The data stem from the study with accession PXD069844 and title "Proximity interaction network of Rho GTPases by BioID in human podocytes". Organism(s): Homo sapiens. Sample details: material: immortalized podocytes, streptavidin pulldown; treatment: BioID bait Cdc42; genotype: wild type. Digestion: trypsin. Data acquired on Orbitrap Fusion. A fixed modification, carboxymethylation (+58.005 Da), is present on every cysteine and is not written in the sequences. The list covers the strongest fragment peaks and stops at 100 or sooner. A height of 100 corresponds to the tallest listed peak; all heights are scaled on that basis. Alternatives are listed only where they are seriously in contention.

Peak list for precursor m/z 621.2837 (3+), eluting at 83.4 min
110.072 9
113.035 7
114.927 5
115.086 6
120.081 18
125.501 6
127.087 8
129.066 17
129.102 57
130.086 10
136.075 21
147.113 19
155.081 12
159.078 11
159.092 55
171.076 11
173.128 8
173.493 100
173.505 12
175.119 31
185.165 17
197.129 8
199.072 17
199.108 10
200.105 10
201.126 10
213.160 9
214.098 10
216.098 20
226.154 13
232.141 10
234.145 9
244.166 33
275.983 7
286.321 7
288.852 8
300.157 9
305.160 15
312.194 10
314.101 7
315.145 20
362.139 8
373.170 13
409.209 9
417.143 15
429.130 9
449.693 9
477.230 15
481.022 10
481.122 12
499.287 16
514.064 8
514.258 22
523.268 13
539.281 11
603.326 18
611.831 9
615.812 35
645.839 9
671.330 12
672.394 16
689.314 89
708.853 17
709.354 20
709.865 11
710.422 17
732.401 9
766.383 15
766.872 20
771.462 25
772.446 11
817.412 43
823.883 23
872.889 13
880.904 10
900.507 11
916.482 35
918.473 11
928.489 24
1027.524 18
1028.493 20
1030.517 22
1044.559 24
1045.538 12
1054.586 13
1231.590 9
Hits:
1. TNDDWWQVKPDENSK - confident
Chemical formula: C81H116N22O29
Theoretical neutral mass: 1860.8279 Da
Precursor error: +0.8 ppm
Intensity explained: 38%
Backbone bonds with an ion: 10 of 14
Source protein: Rho GTPase-activating protein 12 (ARHGAP12, Q8IWW6)
Location: 46-60
Taxon: Homo sapiens
Measured neutral mass: 1860.829 Da
Order not shown by the fragments: W6-Q7, P10-D11, E12-N13
Assignments:
y1-H2O	129.102
y1-NH3	130.086
y1	147.113
immonium W	159.092
b2-NH3	199.072
b2	216.098
y2	234.145
b3-NH3	314.101
y7++	409.209
int(DDW)	417.143
b4-NH3	429.130
y4	477.230
y9-NH3++	514.258
y10++	615.812
y6	689.314
y11++	708.853
y11++ isotope	709.354
y7	817.412
y13++	823.883
y14++	880.904
y8	916.482
y9-NH3	1027.524